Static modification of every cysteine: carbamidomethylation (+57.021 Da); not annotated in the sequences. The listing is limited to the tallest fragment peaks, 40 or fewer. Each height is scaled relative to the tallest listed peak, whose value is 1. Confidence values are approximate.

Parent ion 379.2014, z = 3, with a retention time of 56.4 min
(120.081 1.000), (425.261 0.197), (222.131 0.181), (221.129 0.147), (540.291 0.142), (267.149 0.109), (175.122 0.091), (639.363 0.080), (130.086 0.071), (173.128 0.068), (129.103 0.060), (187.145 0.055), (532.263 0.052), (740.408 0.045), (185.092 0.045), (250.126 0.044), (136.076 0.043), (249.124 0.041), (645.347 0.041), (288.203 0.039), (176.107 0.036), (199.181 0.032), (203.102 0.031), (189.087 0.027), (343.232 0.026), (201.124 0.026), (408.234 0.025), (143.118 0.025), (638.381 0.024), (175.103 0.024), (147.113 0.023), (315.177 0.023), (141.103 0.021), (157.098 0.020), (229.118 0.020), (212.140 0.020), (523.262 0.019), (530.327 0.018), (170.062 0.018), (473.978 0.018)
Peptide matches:
  FFTTVN(+0.98)HLR [99%]
Formula: C53H78N14O14 | Calculated mass: 1134.5822 Da | Bond coverage: 6 of 8 | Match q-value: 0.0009 | Taxon: Cupriavidus metallidurans | Neutral mass: 1134.582 Da | Stretches of unproven order: F1-T3
Ions assigned: [(120.081, "F immonium"), (173.128, "internal TV-CO"), (175.122, "y1"), (185.092, "internal TT-H2O"), (201.124, "internal TV"), (203.102, "internal TT"), (221.129, "internal FT-CO"), (249.124, "internal FT"), (267.149, "a2"), (288.203, "y2"), (408.234, "y3-NH3"), (425.261, "y3"), (523.262, "y4-NH3"), (540.291, "y4"), (639.363, "y5"), (740.408, "y6")]

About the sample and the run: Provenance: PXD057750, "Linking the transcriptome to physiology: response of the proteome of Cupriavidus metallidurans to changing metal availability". Species: Cupriavidus metallidurans CH34. Enzymatic digestion was performed using trypsin. The fragmentation method was HCD, and the measurements were made on Orbitrap Exploris 480.